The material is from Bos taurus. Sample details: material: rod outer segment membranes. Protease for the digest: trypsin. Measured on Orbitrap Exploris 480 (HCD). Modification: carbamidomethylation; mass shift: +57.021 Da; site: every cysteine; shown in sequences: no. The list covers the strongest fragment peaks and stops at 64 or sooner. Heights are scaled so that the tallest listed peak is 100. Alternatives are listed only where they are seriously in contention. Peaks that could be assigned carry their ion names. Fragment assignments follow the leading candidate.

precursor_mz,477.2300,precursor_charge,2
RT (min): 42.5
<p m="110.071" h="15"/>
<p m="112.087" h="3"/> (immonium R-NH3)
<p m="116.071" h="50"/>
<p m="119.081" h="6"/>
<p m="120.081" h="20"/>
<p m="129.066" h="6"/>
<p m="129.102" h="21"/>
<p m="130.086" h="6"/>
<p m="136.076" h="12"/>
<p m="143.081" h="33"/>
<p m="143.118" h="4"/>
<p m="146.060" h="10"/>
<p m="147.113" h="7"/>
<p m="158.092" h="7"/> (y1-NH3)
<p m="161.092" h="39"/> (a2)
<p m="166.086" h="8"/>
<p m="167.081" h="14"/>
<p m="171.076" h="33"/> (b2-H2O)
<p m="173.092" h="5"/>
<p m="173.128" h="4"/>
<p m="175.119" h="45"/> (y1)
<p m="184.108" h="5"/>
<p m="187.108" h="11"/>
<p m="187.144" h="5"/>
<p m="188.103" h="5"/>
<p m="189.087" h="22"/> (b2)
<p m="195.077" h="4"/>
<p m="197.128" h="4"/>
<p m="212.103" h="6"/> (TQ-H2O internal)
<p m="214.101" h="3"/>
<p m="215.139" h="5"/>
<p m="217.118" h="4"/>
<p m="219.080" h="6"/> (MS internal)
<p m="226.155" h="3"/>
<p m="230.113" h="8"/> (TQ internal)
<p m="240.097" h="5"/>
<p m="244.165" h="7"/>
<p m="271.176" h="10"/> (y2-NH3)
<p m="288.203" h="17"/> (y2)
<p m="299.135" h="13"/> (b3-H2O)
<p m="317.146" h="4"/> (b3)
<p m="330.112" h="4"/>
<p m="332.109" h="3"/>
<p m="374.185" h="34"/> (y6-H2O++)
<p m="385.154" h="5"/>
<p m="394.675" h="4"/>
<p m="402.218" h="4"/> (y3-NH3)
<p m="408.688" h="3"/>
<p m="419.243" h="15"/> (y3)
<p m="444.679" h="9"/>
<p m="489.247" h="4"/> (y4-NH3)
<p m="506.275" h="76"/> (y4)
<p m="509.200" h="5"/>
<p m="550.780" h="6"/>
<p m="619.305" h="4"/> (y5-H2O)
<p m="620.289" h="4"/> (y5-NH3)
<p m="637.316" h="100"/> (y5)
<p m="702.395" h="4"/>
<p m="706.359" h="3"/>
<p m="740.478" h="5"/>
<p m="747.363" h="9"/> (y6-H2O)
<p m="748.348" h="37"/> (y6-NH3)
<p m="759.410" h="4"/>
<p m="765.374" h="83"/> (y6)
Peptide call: STQMSMIR
Confidence: 99%
Theoretical neutral mass: 952.4470 Da
From protein: Retinal-specific phospholipid-transporting ATPase ABCA4 (ABCA4, F1MWM0)
Location: 445-452
Species: Bos taurus
Neutral mass: 952.445 Da
Order not fixed by the main ion series: S1-T2